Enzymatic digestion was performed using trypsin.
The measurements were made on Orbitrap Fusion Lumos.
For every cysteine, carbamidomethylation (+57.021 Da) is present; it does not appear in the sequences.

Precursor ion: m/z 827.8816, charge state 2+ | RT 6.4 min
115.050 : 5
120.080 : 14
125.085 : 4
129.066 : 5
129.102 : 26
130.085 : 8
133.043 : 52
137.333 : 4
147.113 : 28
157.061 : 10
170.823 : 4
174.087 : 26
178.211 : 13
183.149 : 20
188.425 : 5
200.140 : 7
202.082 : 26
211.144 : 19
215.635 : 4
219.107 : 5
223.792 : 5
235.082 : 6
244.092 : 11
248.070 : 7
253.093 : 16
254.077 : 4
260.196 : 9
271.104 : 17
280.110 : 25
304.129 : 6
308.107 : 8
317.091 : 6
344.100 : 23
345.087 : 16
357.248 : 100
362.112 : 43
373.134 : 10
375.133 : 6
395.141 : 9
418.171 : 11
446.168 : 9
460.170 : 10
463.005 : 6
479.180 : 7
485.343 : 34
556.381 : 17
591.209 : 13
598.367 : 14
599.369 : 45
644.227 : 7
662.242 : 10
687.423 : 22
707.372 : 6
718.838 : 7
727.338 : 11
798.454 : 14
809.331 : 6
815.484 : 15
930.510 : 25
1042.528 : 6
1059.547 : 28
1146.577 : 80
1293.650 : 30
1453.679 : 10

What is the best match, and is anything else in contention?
{"NSCFSEDQMAKPIK": "99%"}

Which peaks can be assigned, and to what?
357.248 [y3]; 1146.577 [y10]; 133.043 [immonium C(cam)]; 362.112 [b3]; 485.343 [y4]; 1293.650 [y11]; 147.113 [y1]; 1059.547 [y9]; 174.087 [a2]; 129.102 [y1-H2O]; 202.082 [b2]; 280.110 [int. CF-CO]; 930.510 [y8]; 344.100 [b3-H2O]; 687.423 [y6]; 183.149 [int. PI-CO]; 211.144 [int. PI]; 556.381 [y5]; 345.087 [b3-NH3]; 815.484 [y7]; 798.454 [y7-NH3]; 120.080 [immonium F]; 727.338 [y12 2+]; 244.092 [int. DQ]; 460.170 [int. SEDQ]; 373.134 [int. EDQ]; 1453.679 [y12]; 446.168 [int. DQMA]; 260.196 [y2]; 395.141 [int. SCF]; 130.085 [y1-NH3]; 308.107 [int. CF]; 248.070 [int. SC]; 200.140 [int. AK]; 479.180 [int. FSED]; 375.133 [int. DQM]; 1042.528 [y9-NH3]

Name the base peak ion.
m/z 357.248 is labelled y3, which refers to the last 3 residues (PIK), charge 1+.

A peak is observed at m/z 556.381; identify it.
At m/z 556.381 the ion is y5, which denotes the last 5 residues (AKPIK), charge 1+.

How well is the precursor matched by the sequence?
The mass error is -0.3 ppm, as the calculated m/z is 827.8818.

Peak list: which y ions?
y1, y2, y3, y4, y5, y6, y7, y8, y9, y10, y11 and y12.